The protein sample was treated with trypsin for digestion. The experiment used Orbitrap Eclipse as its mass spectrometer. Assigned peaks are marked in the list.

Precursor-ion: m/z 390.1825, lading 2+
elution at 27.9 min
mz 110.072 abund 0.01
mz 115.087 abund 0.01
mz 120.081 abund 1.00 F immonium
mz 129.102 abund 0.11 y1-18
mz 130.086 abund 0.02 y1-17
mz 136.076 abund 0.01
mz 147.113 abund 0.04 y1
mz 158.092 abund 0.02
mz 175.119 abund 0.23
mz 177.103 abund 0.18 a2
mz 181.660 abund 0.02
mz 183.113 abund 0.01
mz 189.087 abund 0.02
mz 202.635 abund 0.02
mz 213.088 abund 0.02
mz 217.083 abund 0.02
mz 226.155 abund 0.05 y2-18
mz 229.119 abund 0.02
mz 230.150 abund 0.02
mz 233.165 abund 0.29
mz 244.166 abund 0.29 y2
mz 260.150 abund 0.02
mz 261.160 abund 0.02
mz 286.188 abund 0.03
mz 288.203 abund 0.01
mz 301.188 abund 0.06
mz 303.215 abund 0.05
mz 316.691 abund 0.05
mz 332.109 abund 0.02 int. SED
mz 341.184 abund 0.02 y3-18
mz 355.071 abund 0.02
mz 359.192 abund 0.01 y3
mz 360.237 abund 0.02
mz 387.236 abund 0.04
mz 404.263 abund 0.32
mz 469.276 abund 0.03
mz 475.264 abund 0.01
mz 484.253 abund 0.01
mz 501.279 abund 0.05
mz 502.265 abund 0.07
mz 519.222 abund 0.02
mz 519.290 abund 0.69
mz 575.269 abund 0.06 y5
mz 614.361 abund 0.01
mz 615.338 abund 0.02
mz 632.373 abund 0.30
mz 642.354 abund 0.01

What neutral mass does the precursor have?
That works out to 778.350 Da: (m/z − 1.00728) × 2.

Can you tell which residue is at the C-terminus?
Lysine, i.e. K.

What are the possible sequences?
GFSEDPK, 0.95

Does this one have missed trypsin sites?
The peptide contains none.